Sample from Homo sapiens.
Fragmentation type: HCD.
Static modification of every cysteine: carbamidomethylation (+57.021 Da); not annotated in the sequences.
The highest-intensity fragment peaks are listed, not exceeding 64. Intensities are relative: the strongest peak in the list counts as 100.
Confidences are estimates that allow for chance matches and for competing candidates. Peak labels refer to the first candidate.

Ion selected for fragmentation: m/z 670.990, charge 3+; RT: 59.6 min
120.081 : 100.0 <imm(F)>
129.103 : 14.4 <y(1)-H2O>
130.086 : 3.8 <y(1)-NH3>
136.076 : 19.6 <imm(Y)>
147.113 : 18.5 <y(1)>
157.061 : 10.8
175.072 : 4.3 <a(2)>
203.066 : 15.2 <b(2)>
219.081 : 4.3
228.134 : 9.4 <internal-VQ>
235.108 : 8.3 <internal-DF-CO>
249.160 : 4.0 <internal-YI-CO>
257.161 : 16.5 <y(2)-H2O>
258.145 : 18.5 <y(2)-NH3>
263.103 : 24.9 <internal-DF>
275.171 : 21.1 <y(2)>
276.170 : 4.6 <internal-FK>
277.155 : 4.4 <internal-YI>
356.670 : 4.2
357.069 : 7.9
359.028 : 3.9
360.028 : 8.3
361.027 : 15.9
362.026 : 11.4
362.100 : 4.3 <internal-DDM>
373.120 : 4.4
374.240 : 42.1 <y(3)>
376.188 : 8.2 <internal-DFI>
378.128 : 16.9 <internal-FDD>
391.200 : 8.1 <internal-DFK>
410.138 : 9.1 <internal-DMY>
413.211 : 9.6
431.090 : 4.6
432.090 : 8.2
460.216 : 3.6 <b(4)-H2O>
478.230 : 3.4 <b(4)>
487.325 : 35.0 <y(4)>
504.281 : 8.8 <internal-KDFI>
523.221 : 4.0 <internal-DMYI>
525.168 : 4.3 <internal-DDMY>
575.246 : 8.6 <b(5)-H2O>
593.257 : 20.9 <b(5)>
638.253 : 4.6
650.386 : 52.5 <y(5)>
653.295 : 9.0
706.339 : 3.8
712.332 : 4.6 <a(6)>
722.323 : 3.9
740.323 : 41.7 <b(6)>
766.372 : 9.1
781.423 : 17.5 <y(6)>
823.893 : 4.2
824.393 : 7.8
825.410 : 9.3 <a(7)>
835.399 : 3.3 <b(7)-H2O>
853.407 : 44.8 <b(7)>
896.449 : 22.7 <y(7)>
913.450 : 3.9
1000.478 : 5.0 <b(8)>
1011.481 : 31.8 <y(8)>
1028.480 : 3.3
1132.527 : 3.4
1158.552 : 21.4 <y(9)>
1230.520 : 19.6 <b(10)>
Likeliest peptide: SDFKDFIFDDMYIVQK
Certainty: secure
Formula: C94H135N19O28S; Source protein: Probable tubulin polyglutamylase TTLL2 (TTLL2, Q9BWV7); Position in protein: 226-241; Measured neutral mass: 2009.948 Da